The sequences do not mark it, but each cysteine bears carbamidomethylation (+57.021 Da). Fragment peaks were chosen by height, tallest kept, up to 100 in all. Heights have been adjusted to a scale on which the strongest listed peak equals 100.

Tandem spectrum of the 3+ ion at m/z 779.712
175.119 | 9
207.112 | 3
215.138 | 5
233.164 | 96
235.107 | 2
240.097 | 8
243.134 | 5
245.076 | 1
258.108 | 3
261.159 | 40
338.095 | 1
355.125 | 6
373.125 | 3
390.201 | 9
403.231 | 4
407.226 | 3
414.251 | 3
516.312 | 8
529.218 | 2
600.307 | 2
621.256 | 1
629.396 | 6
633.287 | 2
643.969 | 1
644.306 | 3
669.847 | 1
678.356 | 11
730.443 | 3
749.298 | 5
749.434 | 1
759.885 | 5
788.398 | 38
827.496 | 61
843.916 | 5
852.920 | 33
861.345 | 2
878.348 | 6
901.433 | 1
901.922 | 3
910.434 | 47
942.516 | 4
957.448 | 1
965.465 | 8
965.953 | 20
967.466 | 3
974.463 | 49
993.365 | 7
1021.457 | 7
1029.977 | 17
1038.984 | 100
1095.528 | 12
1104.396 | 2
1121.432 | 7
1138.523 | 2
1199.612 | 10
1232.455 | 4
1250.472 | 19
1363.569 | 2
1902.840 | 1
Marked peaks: {"y(1)": 175.119, "int(TI)": 215.138, "a(2)": 233.164, "int(EQ-H2O)": 240.097, "int(LE)": 243.134, "int(DE)": 245.076, "int(EQ)": 258.108, "b(2)": 261.159, "b(3)": 390.201, "y(3)": 403.231, "y(7)^2": 414.251, "y(4)": 516.312, "int(RPCD)": 529.218, "y(10)^2": 600.307, "y(5)": 629.396, "b(5)": 633.287, "y(11)-NH3^2": 669.847, "y(11)^2": 678.356, "y(6)": 730.443, "y(12)^2": 759.885, "y(13)^2": 788.398, "y(7)": 827.496, "y(14)-H2O^2": 843.916, "y(14)^2": 852.920, "y(15)-H2O^2": 901.433, "y(15)-NH3^2": 901.922, "y(15)^2": 910.434, "y(8)": 942.516, "y(16)-H2O^2": 965.465, "y(16)-NH3^2": 965.953, "y(16)^2": 974.463, "y(17)-H2O^2": 1029.977, "y(17)^2": 1038.984, "y(18)^2": 1095.528, "b(9)": 1138.523, "y(10)": 1199.612}
Proposed peptide: FLEQDEGYRPCDPTIIVER - near certain
Modifications: only the fixed ones
Chemical formula: C102H157N27O34S
Calculated monoisotopic mass: 2336.1107 Da
Share of listed intensity explained: 87%
Backbone bonds with an ion: 16 of 18
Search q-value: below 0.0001
Observed mass: 2336.114 Da
Stretches of unproven order: P10-C11, V17-E18

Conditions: The sample analysed here came from Nasonia vitripennis. For digestion, trypsin was used. The instrument in this experiment was Q Exactive HF.